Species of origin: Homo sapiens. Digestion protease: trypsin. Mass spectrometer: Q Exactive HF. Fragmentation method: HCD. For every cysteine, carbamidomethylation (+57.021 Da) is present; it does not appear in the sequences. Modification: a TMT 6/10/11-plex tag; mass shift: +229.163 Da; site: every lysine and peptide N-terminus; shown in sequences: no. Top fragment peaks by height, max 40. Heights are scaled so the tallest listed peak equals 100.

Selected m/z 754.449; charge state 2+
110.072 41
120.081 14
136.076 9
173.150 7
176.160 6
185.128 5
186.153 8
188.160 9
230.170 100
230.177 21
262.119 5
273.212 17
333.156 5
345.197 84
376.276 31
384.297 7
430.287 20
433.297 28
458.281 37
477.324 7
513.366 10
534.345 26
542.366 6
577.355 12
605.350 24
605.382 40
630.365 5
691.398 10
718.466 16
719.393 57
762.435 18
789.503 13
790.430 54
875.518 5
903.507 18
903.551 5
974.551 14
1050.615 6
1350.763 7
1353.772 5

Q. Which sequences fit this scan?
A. DLFNAIATGK (confidence 0.99)

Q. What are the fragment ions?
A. cleaved tag (230.17), b1 (345.20), b4 (719.39), b5 (790.43), y4 (605.38), b2 (458.28), y1 (376.28), y2 (433.30), y3 (534.35), b3 (605.35), a2 (430.29), b6 (903.51), a5 (762.44), y5 (718.47), b7 (974.55), immonium F (120.08), y6 (789.50), a3 (577.36), a4 (691.40), y8 (1050.62), y7 (903.55), internal-AI (185.13), a6 (875.52), internal-FNA (333.16), internal-FN (262.12)

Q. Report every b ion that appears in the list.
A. b1, b2, b3, b4, b5, b6 and b7.

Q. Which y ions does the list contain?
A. y1, y2, y3, y4, y5, y6, y7 and y8.

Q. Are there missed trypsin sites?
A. It has none.